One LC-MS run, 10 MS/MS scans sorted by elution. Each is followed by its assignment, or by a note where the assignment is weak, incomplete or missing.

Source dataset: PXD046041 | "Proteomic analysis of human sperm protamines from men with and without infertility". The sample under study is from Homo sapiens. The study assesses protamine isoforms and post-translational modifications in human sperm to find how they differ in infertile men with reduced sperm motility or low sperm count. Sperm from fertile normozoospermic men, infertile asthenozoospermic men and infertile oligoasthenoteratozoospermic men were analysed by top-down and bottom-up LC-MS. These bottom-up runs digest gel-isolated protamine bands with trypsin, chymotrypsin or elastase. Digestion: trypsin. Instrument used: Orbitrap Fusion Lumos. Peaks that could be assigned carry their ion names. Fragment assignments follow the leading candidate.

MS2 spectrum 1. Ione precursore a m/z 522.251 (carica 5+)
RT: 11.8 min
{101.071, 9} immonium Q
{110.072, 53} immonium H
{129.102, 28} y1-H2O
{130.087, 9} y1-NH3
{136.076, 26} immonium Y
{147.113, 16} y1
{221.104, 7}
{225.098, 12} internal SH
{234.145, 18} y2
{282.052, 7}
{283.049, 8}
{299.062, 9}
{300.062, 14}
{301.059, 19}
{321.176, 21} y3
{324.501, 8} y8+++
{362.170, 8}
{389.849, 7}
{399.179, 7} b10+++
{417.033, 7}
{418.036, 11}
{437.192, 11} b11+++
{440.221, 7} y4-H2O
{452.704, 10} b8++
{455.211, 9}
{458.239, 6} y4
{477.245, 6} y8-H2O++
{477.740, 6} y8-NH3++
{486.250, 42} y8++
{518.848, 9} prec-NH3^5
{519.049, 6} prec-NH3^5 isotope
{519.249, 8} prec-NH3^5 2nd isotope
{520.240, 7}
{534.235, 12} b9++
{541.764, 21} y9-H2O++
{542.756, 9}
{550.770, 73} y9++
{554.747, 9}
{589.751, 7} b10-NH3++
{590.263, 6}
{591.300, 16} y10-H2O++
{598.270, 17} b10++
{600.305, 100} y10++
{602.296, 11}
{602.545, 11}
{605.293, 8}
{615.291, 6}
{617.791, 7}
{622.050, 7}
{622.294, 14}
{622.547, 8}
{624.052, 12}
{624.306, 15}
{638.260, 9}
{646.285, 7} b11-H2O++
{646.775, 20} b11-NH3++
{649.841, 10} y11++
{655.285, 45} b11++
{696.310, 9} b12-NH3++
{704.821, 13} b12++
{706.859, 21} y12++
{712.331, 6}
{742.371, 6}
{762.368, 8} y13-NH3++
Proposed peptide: N(deam)SHQNKGHYQNVVEVREEHSSK
Posterior probability: 0.50
Other contenders: NSHQN(deam)KGHYQNVVEVREEHSSK 0.25; NSHQ(deam)NKGHYQNVVEVREEHSSK 0.20
These differ only in where the modification sits.
Precursor neutral mass: 2606.219 Da

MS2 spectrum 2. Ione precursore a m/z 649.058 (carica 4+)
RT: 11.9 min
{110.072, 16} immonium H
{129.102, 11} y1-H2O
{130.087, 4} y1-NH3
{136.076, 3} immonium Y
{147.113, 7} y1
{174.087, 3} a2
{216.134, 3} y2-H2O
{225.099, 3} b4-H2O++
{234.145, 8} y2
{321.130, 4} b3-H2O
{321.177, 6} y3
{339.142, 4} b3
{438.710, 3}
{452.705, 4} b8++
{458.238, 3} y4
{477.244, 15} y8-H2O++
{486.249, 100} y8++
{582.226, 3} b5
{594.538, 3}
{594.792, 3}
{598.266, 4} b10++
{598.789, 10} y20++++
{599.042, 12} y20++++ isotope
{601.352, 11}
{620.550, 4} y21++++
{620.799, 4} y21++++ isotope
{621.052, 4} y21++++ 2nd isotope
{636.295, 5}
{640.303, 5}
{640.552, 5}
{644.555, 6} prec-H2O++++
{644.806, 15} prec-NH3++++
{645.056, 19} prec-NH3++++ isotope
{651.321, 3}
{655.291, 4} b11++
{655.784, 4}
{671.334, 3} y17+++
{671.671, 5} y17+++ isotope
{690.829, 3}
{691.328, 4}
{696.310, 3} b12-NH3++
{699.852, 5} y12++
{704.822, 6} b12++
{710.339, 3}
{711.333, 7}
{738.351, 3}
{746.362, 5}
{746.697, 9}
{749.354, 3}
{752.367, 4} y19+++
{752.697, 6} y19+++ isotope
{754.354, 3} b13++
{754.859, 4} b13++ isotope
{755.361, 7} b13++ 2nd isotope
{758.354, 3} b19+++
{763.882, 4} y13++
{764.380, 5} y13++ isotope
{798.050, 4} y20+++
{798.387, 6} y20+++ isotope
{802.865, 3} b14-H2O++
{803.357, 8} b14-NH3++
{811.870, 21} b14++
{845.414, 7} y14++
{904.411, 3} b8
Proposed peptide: NSHQN(deam)KGHYQNVVDVREEHSSK
Posterior probability: 0.60
Other contenders: NSHQ(deam)NKGHYQNVVDVREEHSSK 0.35
These differ only in where the modification sits.
Precursor neutral mass: 2592.203 Da

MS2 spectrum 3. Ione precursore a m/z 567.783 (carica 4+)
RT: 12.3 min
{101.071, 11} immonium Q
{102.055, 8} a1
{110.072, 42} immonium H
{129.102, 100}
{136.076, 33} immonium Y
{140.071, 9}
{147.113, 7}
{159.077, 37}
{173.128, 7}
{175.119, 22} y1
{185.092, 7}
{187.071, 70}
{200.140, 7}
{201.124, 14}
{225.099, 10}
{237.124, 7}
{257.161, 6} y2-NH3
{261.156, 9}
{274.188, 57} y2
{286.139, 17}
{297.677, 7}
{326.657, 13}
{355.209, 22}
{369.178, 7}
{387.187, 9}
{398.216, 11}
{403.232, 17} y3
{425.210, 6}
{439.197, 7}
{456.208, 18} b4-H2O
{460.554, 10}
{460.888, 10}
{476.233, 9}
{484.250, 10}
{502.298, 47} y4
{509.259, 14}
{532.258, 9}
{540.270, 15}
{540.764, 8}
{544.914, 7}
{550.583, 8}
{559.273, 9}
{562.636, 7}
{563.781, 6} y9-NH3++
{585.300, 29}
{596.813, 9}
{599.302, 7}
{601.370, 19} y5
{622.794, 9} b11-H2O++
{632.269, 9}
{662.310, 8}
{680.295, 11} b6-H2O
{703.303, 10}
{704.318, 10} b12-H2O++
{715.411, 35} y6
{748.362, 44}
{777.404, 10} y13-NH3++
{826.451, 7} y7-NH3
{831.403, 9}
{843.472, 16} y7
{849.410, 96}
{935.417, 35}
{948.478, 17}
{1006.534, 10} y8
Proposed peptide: ETKN(deam)SHQNKGHYQNVVEVR
Posterior probability: 0.55
Other contenders: ETKNSHQN(deam)KGHYQNVVEVR 0.20; ETKNSHQ(deam)NKGHYQNVVEVR 0.15
These differ only in where the modification sits.
Precursor neutral mass: 2267.103 Da

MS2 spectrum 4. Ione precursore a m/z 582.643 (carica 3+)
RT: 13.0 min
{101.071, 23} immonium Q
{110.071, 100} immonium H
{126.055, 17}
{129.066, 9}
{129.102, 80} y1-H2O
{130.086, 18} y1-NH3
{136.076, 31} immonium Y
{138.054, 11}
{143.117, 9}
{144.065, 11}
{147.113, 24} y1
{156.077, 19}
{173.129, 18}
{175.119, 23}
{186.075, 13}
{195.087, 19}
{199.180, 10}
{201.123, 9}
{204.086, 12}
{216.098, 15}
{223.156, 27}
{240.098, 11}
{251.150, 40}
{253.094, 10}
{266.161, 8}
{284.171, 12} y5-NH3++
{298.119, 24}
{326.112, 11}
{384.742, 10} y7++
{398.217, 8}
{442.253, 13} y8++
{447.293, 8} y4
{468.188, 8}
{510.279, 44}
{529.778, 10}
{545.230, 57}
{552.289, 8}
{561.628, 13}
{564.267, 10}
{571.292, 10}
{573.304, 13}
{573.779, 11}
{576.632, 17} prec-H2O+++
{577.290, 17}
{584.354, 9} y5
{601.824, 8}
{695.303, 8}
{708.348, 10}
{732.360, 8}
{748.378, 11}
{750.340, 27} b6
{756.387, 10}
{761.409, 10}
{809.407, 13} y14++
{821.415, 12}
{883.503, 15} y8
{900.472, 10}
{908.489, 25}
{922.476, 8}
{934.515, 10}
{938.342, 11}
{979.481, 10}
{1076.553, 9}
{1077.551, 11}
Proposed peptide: KSQQYDLN(deam)ALHKATK
Posterior probability: 0.98
Precursor neutral mass: 1744.907 Da

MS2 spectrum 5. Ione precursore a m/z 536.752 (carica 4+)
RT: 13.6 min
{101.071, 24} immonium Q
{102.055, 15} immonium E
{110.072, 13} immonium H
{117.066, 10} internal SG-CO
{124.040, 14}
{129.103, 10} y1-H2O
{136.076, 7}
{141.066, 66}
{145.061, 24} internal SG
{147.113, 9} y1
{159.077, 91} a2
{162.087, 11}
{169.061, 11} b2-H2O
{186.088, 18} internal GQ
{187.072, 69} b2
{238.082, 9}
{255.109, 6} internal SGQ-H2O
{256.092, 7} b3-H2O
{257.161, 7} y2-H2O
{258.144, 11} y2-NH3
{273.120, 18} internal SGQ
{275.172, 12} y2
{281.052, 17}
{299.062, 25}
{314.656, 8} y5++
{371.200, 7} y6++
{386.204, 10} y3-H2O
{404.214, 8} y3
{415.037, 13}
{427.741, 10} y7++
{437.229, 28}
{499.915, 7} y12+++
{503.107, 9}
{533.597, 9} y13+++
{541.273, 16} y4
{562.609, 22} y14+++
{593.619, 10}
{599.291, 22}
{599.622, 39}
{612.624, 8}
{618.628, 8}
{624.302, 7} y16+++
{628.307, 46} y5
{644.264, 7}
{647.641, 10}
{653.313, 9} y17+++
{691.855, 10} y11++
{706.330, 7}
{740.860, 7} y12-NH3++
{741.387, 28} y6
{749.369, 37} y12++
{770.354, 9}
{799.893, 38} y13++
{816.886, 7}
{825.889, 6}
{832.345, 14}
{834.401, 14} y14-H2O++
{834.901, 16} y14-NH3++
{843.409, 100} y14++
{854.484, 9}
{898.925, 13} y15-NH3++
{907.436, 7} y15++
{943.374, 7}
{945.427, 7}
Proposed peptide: GESGQSTN(deam)REQDLLSHEQK
Posterior probability: 0.85
Other contenders: GESGQSTNREQ(deam)DLLSHEQK 0.10
These differ only in where the modification sits.
Precursor neutral mass: 2142.979 Da

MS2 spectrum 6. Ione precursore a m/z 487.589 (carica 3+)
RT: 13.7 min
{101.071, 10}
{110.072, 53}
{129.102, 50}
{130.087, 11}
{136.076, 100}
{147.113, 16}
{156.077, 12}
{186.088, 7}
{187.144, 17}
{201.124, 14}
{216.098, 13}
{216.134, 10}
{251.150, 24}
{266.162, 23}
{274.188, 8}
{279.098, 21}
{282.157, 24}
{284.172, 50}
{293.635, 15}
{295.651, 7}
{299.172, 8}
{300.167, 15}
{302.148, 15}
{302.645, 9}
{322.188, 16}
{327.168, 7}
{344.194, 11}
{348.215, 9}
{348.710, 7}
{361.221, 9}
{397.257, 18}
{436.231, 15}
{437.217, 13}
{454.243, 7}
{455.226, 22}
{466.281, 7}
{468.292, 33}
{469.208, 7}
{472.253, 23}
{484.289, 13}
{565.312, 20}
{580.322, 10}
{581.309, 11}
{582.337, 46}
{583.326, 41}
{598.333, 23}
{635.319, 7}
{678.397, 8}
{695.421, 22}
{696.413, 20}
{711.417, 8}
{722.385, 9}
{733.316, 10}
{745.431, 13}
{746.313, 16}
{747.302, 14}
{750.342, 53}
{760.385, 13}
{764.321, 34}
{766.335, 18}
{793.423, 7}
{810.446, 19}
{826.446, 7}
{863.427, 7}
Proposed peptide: unidentified
Precursor neutral mass: 1459.745 Da

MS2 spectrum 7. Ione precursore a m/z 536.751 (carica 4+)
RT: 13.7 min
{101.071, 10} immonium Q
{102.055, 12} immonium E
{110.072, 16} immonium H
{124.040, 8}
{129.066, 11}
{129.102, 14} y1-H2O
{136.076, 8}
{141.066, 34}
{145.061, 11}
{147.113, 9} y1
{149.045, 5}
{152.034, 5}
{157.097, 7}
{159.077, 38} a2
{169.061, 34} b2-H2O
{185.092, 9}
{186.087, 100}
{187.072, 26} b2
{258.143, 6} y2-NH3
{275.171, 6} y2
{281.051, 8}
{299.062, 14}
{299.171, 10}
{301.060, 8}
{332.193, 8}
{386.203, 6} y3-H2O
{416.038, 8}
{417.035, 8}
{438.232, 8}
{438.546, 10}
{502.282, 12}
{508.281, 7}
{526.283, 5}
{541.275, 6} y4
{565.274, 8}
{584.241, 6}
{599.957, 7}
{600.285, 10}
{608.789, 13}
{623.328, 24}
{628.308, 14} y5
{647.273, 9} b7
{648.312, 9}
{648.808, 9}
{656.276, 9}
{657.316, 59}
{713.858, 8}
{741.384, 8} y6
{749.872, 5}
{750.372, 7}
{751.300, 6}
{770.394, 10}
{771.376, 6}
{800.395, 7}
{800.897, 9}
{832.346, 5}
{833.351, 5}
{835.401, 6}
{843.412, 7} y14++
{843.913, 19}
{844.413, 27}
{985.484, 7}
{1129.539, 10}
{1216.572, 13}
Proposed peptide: GESGQSTN(deam)REQDLLSHEQK
Posterior probability: 0.40
Other contenders: GESGQSTNREQ(deam)DLLSHEQK 0.40
These differ only in where the modification sits.
Precursor neutral mass: 2142.975 Da

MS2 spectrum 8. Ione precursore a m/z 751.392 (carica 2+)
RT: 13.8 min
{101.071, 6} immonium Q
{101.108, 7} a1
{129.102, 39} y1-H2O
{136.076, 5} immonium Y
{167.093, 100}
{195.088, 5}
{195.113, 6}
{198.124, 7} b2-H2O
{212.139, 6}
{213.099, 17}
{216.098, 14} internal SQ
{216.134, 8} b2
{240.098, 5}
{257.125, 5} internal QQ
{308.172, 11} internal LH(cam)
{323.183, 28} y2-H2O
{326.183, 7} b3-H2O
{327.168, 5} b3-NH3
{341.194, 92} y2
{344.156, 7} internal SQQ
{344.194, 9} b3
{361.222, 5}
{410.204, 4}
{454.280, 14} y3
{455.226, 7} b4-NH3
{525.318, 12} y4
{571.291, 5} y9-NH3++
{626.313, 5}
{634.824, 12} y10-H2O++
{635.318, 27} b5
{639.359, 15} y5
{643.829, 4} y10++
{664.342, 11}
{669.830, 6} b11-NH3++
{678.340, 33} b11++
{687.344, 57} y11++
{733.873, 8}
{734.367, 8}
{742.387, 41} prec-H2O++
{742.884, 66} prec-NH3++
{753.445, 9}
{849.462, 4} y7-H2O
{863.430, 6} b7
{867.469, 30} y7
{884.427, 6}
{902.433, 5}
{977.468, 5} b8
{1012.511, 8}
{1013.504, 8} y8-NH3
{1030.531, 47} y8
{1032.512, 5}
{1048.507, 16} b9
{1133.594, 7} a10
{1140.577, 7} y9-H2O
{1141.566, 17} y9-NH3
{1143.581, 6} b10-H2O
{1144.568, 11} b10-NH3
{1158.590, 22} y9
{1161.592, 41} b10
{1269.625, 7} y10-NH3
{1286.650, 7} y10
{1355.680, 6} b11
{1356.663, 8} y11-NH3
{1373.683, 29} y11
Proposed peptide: KSQQYDLNALH(cam)K
Posterior probability: 0.75
Precursor neutral mass: 1500.769 Da

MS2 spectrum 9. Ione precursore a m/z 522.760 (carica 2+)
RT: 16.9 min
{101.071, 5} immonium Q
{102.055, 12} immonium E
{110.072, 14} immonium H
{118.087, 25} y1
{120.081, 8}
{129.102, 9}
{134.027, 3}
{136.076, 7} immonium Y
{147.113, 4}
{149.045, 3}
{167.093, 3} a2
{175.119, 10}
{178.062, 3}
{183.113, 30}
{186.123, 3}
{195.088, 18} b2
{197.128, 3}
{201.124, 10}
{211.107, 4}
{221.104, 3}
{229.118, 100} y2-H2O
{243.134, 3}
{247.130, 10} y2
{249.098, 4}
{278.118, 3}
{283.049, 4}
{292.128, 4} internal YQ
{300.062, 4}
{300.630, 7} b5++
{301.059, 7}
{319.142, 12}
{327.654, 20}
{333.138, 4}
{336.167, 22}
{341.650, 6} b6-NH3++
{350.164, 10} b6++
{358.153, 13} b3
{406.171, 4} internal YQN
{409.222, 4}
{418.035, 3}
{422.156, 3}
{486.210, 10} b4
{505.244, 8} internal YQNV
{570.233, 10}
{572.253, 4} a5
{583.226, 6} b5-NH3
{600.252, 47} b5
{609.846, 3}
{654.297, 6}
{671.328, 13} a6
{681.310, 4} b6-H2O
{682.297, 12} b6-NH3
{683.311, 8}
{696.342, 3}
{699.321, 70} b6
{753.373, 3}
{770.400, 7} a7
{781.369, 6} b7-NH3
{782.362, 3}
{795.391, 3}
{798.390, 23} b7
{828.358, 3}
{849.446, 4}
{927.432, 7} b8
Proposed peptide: GHYQNVVEV
Posterior probability: 0.99
Precursor neutral mass: 1043.505 Da

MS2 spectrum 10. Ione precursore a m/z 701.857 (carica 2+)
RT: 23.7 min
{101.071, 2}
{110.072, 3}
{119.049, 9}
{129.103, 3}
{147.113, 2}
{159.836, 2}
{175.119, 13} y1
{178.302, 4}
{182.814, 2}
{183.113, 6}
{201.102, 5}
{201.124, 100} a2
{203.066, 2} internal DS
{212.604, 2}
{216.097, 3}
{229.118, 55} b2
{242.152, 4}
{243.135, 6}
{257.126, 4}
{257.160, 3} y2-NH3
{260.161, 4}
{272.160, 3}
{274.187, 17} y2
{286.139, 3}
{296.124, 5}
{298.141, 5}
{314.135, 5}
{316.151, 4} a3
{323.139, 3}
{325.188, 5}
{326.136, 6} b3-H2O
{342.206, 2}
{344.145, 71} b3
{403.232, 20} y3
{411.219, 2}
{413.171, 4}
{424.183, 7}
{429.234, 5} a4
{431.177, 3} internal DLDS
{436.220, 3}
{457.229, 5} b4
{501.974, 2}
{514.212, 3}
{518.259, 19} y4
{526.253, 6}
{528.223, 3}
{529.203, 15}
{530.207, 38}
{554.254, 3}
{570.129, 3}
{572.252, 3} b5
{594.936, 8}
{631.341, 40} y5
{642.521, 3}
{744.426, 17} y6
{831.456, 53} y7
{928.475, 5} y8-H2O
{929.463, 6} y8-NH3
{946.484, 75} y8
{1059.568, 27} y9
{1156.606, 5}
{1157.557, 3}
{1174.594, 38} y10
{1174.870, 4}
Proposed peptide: N(deam)LDLDSIIDEVR
Posterior probability: 0.98
Precursor neutral mass: 1401.699 Da